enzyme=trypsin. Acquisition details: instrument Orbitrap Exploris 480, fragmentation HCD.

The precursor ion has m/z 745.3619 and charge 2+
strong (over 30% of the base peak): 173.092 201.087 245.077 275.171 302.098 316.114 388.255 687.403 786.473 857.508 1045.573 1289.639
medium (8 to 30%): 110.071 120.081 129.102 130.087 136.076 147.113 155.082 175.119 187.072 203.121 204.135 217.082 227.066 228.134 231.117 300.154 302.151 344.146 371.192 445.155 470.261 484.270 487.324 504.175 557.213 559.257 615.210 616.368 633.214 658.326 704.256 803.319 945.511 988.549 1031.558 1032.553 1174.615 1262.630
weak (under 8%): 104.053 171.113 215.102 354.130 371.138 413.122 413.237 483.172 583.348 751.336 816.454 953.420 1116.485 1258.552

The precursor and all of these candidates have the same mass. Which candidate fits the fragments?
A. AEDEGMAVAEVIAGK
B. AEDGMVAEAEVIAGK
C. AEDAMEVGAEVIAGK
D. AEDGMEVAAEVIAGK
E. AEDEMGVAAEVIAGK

(A)

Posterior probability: 99%
Peak labels:
104.053,immonium M
129.102,y1-H2O
130.087,y1-NH3
147.113,y1
171.113,int AV
173.092,a2
187.072,int EG
201.087,b2
204.135,y2
217.082,int ED-CO
227.066,int ED-H2O
245.077,int ED
275.171,y3
300.154,int VAE
302.098,int DEG
302.151,int MAV
316.114,b3
371.192,int AVAE
388.255,y4
413.237,int AEVI
445.155,b4
487.324,y5
615.210,b6-H2O
616.368,y6
633.214,b6
687.403,y7
704.256,b7
786.473,y8
803.319,b8
857.508,y9
988.549,y10
1045.573,y11
1174.615,y12
1289.639,y13